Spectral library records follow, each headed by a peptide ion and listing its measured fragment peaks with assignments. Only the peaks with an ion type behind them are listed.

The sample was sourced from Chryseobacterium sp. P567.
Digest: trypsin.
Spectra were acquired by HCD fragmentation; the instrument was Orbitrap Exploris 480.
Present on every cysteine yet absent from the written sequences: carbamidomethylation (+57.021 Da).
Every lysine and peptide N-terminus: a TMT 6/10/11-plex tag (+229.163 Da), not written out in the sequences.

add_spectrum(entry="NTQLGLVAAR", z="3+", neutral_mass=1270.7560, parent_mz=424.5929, peakList=[(115.086,41,"internal-AA-CO"),(143.081,36,"internal-AA"),(143.118,212,"internal-LG-CO"),(158.092,128,"y1-NH3+"),(171.113,137,"internal-LG"),(175.119,364,"y1+"),(208.634,38,"y4++"),(229.129,142,"y2-NH3+"),(230.170,231,"intact tag"),(246.156,93,"y2+"),(270.181,110,"internal-GLV"),(284.196,47,"internal-LGL"),(300.166,145,"y3-NH3+"),(316.218,44,"a1+"),(317.192,517,"y3+"),(341.218,51,"internal-GLVA"),(344.213,217,"b1+"),(399.233,45,"y4-NH3+"),(416.261,780,"y4+"),(427.250,124,"b2-H2O+"),(445.260,342,"b2+"),(529.345,265,"y5+"),(545.324,165,"a3+"),(555.308,64,"b3-H2O+"),(573.319,1000,"b3+"),(586.366,960,"y6+"),(658.406,36,"a4+"),(686.403,115,"b4+"),(699.450,268,"y7+"),(726.396,141,"b5-NH3+"),(743.423,468,"b5+"),(828.512,40,"a6+"),(856.507,57,"b6+")])
ID confidence: 99%

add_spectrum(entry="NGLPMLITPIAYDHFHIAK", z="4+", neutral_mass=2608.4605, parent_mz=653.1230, peakList=[(110.071,203,"immonium H"),(120.081,354,"immonium F"),(136.076,63,"immonium Y"),(171.113,45,"internal-GL"),(183.149,257,"internal-LP-CO"),(211.144,125,"internal-LP"),(215.139,86,"internal-IT"),(229.101,57,"internal-PM"),(230.170,210,"intact tag"),(282.181,107,"y5+++"),(285.135,75,"internal-HF"),(349.231,44,"y4++"),(376.276,250,"y1+"),(401.235,154,"b2+"),(447.313,518,"y2+"),(486.323,112,"a3+"),(491.295,146,"y6++"),(514.319,817,"b3+"),(548.808,57,"y7++"),(560.273,71,"internal-PIAYD"),(560.397,347,"y3+"),(611.372,62,"b4+"),(630.339,147,"y8++"),(665.859,332,"y9++"),(697.455,433,"y4+"),(714.417,127,"a5+"),(722.401,133,"y10++"),(742.411,1000,"b5+"),(761.923,52,"y11-H2O++"),(770.927,525,"y11++"),(821.451,133,"y12++"),(827.501,89,"y5-NH3+"),(844.524,226,"y5+"),(855.494,638,"b6+"),(968.578,91,"b7+"),(981.583,121,"y6+"),(1096.608,62,"y7+")])
ID confidence: 99%

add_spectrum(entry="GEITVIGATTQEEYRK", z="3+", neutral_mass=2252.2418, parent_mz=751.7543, peakList=[(136.075,149,"immonium Y"),(230.170,1000,"intact tag"),(287.192,110,"b1+"),(348.224,242,"y3++"),(376.276,474,"y1+"),(388.239,133,"a2+"),(412.745,109,"y4++"),(416.234,421,"b2+"),(501.323,83,"a3+"),(515.349,78,"y2-NH3+"),(529.318,231,"b3+"),(612.355,110,"b4-H2O+"),(630.365,388,"b4+"),(678.419,106,"y3-NH3+"),(706.372,214,"y10++"),(711.425,75,"b5-H2O+"),(729.434,650,"b5+"),(745.750,152,"p-H2O+++"),(746.084,319,"p-NH3+++"),(762.912,194,"y11++"),(807.456,121,"y4-NH3+"),(812.448,108,"y12++"),(842.518,252,"b6+"),(862.971,184,"y13++"),(863.472,242,"y13++ isotope"),(899.538,160,"b7+"),(919.514,130,"y14++"),(920.014,174,"y14++ isotope"),(936.500,124,"y5-NH3+"),(970.576,131,"b8+"),(1182.630,87,"y7+"),(1283.678,80,"y8+"),(1411.738,318,"y10+"),(1524.821,139,"y11+")])
ID confidence: 99%